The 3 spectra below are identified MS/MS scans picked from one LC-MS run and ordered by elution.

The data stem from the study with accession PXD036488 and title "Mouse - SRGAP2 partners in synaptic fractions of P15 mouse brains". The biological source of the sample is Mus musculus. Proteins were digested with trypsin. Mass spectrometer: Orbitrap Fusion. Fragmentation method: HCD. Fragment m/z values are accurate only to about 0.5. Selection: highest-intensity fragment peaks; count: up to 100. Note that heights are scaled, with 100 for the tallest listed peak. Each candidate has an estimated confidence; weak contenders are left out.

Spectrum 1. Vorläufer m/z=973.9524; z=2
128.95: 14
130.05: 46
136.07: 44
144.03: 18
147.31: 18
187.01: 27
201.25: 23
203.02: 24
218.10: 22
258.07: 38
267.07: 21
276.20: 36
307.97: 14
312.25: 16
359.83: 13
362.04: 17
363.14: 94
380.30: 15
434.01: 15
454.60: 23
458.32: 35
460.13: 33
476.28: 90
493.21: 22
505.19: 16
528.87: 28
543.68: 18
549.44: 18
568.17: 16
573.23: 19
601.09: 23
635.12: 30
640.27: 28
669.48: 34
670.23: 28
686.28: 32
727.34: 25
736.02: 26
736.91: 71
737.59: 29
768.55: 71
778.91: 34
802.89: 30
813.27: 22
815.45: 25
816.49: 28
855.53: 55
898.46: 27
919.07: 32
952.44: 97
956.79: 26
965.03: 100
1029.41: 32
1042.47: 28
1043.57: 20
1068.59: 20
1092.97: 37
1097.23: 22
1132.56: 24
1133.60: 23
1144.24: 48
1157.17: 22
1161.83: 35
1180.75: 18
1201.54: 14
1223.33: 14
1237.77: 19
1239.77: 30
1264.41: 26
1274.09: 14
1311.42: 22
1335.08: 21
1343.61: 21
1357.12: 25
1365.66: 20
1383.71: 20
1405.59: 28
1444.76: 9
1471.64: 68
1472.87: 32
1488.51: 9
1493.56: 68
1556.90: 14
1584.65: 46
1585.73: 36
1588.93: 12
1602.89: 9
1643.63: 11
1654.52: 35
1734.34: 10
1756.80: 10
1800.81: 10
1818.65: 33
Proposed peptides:
  TTRTPEEGGYSYEISEK (confidence 99%)
Monoisotopic mass: 1945.8905 Da; Mass error: -0.1 ppm; Share of listed intensity explained: 30%; Protein's organism: Mus musculus; Measured neutral mass: 1945.890 Da
What each peak is: 147.31 -> y1, 276.20 -> y2, 363.14 -> y3, 476.28 -> y4, 768.55 -> y6, 855.53 -> y7, 1132.56 -> y10, 1588.93 -> y14, 203.02 -> b2, 460.13 -> b4, 686.28 -> b6, 815.45 -> b7, 1471.64 -> b13, 1584.65 -> b14, 1800.81 -> b16, 965.03 -> p-H2O++, 136.07 -> Y immonium, 1585.73 -> b14 iso1

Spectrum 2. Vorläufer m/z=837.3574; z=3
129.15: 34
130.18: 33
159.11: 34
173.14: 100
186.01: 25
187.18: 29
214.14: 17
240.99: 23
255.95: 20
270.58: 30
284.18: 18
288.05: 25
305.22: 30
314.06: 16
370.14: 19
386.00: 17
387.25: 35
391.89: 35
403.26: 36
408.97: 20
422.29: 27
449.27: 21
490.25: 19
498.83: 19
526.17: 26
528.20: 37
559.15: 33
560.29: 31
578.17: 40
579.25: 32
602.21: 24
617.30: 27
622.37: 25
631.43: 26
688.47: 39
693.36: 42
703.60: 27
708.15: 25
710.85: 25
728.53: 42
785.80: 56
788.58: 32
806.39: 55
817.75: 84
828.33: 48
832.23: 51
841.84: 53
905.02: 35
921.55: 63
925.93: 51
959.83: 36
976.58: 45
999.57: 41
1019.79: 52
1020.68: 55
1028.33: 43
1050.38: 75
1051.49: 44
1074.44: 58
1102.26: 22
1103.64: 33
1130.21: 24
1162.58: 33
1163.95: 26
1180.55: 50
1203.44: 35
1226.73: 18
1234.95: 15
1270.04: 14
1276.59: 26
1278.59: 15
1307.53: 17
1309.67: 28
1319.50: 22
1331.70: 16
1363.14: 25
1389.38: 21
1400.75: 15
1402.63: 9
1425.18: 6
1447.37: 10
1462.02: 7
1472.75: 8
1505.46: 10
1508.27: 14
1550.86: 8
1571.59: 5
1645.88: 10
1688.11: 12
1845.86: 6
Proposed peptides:
  SLGKDGGLDDDEEEEDLDEGSGTK (confidence 99%)
Monoisotopic mass: 2509.0464 Da; Mass error: +1.6 ppm; Share of listed intensity explained: 25%; Protein's organism: Mus musculus; Measured neutral mass: 2509.050 Da
What each peak is: 305.22 -> y3, 449.27 -> y5, 578.17 -> y6, 693.36 -> y7, 806.39 -> y8, 921.55 -> y9, 1050.38 -> y10, 728.53 -> b8, 422.29 -> b9++, 602.21 -> b12++, 1331.70 -> b13, 1103.64 -> b21++, 129.15 -> y1-H2O, 288.05 -> y3-NH3, 1571.59 -> b15-H2O, 173.14 -> a2, 1051.49 -> y10 iso1

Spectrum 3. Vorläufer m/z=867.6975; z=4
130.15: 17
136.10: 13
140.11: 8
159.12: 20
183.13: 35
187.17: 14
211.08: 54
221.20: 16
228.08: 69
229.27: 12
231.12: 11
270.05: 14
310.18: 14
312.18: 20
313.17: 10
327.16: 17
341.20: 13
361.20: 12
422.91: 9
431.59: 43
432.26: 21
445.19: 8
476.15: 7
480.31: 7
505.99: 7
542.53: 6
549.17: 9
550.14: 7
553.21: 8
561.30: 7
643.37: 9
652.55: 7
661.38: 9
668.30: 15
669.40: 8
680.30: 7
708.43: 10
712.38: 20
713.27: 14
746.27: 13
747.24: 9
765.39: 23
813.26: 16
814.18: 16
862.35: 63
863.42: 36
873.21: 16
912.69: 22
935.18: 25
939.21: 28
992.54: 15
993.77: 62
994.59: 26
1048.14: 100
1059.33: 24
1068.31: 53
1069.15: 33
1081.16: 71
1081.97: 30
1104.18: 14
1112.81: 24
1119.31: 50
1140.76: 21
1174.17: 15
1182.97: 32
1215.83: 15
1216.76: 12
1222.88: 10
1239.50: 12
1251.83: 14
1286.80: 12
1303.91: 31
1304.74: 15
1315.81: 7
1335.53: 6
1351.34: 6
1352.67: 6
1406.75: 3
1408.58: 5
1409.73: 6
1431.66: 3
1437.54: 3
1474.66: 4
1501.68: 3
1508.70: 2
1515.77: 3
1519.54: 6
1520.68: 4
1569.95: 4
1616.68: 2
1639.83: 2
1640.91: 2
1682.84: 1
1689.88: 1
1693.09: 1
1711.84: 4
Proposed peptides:
  INVYYNEAAGNKYVPRAILVDLEPGTMDSVR (confidence 98%)
Monoisotopic mass: 3466.7555 Da; Mass error: +1.6 ppm; Share of listed intensity explained: 47%; Protein's organism: Mus musculus; Measured neutral mass: 3466.761 Da
What each peak is: 361.20 -> y3, 476.15 -> y4, 708.43 -> y6, 765.39 -> y7, 862.35 -> y8, 431.59 -> y8++, 1431.66 -> y13, 935.18 -> y17++, 1215.83 -> y22++, 1286.80 -> y24++, 1351.34 -> y25++, 1408.58 -> y26++, 939.21 -> y26+++, 993.77 -> y27+++, 1048.14 -> y28+++, 1081.16 -> y29+++, 1119.31 -> y30+++, 228.08 -> b2, 327.16 -> b3, 1182.97 -> b21++, 1239.50 -> b22++, 1303.91 -> b23++, 1352.67 -> b24++, 211.08 -> b2-NH3, 310.18 -> b3-NH3, 136.10 -> Y immonium